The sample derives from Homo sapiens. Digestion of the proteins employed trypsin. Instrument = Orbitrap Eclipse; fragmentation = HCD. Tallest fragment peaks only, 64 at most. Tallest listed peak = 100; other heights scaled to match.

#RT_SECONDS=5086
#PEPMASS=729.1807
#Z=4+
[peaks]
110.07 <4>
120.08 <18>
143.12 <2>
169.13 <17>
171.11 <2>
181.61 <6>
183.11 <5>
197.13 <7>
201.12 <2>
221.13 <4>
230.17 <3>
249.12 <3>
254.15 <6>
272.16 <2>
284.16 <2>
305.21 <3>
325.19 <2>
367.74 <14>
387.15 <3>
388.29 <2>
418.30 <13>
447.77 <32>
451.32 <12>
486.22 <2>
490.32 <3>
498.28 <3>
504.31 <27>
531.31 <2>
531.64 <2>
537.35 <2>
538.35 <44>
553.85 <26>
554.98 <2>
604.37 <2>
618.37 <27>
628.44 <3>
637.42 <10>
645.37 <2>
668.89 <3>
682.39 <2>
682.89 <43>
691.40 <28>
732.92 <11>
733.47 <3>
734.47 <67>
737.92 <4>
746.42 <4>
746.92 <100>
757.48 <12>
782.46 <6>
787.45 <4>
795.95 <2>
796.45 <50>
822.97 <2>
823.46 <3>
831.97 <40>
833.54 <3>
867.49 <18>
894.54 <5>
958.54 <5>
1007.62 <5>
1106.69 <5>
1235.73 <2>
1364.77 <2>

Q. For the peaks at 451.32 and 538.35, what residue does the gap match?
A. A difference of 87.03 is observed; it matches serine (S), residue mass 87.03.

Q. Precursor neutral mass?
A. 2912.694 Da; that is (m/z − 1.00728) times 4.

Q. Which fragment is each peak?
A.
- y1, 451.32
- y2, 538.35
- y3, 637.42
- y4, 734.47
- y4++, 367.74
- y5, 833.54
- b1, 418.30
- b3, 628.44
- b4, 757.48
- b5, 894.54
- b5++, 447.77
- b6, 1007.62
- b6++, 504.31
- b7, 1106.69
- b7++, 553.85
- b8, 1235.73
- b8++, 618.37
- b9, 1364.77
- b9++, 682.89
- b10++, 746.92
- b11++, 796.45
- b12++, 831.97
- b13++, 867.49
- b10-H2O++, 737.92
- b11-H2O++, 787.45
- b12-H2O++, 822.97
- b12-NH3++, 823.46
- b15-H2O++, 958.54
- internal-VA-CO, 143.12
- internal-VP-CO, 169.13
- internal-VA, 171.11
- internal-VT-H2O, 183.11
- internal-VP, 197.13
- internal-VT, 201.12
- internal-TF-CO, 221.13
- internal-TF, 249.12
- internal-AVT-H2O, 254.15
- internal-AVT, 272.16
- internal-PVS, 284.16
- internal-EEQ, 387.15
- internal-VEEQ, 486.22
- imm. H, 110.07
- imm. F, 120.08
- intact tag, 305.21

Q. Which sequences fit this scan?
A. (tmtpro)-LPLEHLVEEQVAAVTFVPVSK(tmtpro)
Chance of being right: 99%
Runners-up: nothing close